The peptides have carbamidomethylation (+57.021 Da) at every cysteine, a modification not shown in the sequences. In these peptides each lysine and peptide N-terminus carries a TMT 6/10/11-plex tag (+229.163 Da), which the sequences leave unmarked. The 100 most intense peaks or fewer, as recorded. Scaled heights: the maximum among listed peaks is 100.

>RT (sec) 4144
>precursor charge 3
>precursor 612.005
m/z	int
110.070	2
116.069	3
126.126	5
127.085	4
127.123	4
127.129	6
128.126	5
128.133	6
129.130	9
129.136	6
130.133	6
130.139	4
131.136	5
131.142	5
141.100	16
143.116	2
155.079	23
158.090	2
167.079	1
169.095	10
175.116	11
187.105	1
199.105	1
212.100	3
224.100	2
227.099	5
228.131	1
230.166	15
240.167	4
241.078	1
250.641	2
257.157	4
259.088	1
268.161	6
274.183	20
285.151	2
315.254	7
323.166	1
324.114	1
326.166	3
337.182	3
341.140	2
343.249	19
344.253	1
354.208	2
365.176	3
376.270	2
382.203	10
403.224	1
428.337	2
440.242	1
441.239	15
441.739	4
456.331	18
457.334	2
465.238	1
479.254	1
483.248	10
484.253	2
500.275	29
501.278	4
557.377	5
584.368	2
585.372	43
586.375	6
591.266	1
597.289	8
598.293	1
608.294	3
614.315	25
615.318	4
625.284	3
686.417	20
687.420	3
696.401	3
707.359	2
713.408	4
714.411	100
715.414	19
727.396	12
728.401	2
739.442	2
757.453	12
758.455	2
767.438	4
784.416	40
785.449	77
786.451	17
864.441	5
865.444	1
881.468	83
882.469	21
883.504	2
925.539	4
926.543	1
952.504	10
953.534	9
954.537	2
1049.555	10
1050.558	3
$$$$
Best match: IIEEAPAPGINPEVR, probability 99%
Calculated mass: 1833.0199 Da
Bonds covered: 14 of 14
Protein: Methylcrotonoyl-CoA carboxylase subunit alpha, mitochondrial (Mccc1, Q99MR8)
Location: 281-295
Measured neutral mass: 1832.993 Da
Residues the ladder does not order: none
Explained peaks: 126.126 -> tag reporter; 127.085 -> int(PG-CO); 127.123 -> tag reporter; 127.129 -> tag reporter; 128.126 -> tag reporter; 128.133 -> tag reporter; 129.130 -> tag reporter; 129.136 -> tag reporter; 130.133 -> tag reporter; 130.139 -> tag reporter; 131.136 -> tag reporter; 131.142 -> tag reporter; 141.100 -> int(AP-CO); 155.079 -> int(PG); 158.090 -> y1-NH3; 169.095 -> int(AP); 175.116 -> y1; 199.105 -> int(PE-CO); 212.100 -> int(NP); 227.099 -> int(PE); 228.131 -> int(IN); 230.166 -> cleaved tag; 241.078 -> int(EE-H2O); 250.641 -> y4^2; 257.157 -> y2-NH3; 259.088 -> int(EE); 268.161 -> int(PGI); 274.183 -> y2; 285.151 -> int(GIN); 315.254 -> a1; 323.166 -> int(PAPG); 326.166 -> int(PEV); 337.182 -> int(APAP); 341.140 -> int(NPE); 343.249 -> b1; 344.253 -> b1 iso1; 382.203 -> int(PGIN); 403.224 -> y3; 428.337 -> a2; 441.239 -> y8^2; 441.739 -> y8^2 iso1; 456.331 -> b2; 457.334 -> b2 iso1; 479.254 -> int(PGINP); 483.248 -> y4-NH3; 484.253 -> y4-NH3 iso1; 500.275 -> y4; 501.278 -> y4 iso1; 557.377 -> a3; 585.372 -> b3; 586.375 -> b3 iso1; 597.289 -> y5-NH3; 598.293 -> y5-NH3 iso1; 608.294 -> int(PGINPE); 614.315 -> y5; 615.318 -> y5 iso1; 686.417 -> a4; 687.420 -> a4 iso1; 696.401 -> b4-H2O; 714.411 -> b4; 715.414 -> b4 iso1; 727.396 -> y6; 728.401 -> y6 iso1; 757.453 -> a5; 758.455 -> a5 iso1; 767.438 -> b5-H2O; 784.416 -> y7; 785.449 -> b5; 786.451 -> b5 iso1; 864.441 -> y8-NH3; 865.444 -> y8-NH3 iso1; 881.468 -> y8; 882.469 -> y8 iso1; 925.539 -> a7; 926.543 -> a7 iso1; 952.504 -> y9; 953.534 -> b7; 954.537 -> b7 iso1; 1049.555 -> y10; 1050.558 -> y10 iso1

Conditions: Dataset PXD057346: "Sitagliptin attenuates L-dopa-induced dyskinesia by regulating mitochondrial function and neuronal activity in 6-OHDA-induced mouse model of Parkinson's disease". Species of origin: Mus musculus. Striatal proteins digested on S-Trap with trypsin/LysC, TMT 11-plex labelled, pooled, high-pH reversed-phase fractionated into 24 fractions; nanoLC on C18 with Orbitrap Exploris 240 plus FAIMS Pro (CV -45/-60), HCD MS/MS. Enzyme used for proteolysis: trypsin. Instrument and fragmentation method: Orbitrap Exploris 240, HCD.